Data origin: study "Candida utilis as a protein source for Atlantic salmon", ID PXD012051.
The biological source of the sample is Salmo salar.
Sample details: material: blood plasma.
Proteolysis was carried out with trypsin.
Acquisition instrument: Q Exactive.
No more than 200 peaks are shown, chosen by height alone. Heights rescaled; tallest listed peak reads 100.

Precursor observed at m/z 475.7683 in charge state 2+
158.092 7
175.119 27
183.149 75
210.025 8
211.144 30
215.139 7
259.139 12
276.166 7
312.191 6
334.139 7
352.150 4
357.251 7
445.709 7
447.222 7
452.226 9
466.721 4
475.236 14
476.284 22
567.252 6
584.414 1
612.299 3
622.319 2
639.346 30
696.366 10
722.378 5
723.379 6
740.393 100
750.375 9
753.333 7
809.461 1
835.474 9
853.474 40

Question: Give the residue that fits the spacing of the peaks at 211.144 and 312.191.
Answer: The step is 101.047; threonine (T) has residue mass 101.048 and matches it.

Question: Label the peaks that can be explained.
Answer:
158.092	y1-NH3
175.119	y1
183.149	a2
211.144	b2
215.139	int(LT)
312.191	b3
622.319	y5-NH3
639.346	y5
722.378	y6-H2O
740.393	y6
835.474	y7-H2O
853.474	y7

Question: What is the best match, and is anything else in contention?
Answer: PLTTSLYR [very strong]

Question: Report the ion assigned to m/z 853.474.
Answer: The ion y7 accounts for m/z 853.474: the last 7 residues (LTTSLYR), charge 1+.

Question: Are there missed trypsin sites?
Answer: None were missed.